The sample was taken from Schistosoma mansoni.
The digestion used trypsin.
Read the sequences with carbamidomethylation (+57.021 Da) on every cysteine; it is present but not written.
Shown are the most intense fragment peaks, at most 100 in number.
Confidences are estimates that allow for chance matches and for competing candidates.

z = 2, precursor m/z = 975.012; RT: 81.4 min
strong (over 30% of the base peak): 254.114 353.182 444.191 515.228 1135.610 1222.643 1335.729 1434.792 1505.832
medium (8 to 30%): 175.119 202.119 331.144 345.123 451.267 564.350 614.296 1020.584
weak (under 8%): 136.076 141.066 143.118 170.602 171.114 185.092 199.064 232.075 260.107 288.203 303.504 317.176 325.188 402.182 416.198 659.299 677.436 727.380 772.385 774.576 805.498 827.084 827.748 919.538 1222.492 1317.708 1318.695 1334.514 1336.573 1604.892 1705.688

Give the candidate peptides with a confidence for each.
[+42.0106]-AACVAVISDTNQLLYLR (0.99)

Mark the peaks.
136.076 [imm. Y]; 143.118 [internal-VA-CO]; 171.114 [internal-VA]; 175.119 [y1]; 185.092 [b2]; 232.075 [internal-AC]; 260.107 [internal-CV]; 288.203 [y2]; 331.144 [internal-ACV]; 345.123 [b3]; 402.182 [internal-ACVA]; 416.198 [a4]; 444.191 [b4]; 451.267 [y3]; 515.228 [b5]; 564.350 [y4]; 614.296 [b6]; 677.436 [y5]; 727.380 [b7]; 805.498 [y6]; 919.538 [y7]; 1020.584 [y8]; 1135.610 [y9]; 1222.643 [y10]; 1317.708 [y11-H2O]; 1318.695 [y11-NH3]; 1335.729 [y11]; 1434.792 [y12]; 1505.832 [y13]; 1604.892 [y14]

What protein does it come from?
Trafficking protein particle complex subunit 2-like protein (G4VLM6), residues 2 to 18.

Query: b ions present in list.
b2, b3, b4, b5, b6 and b7.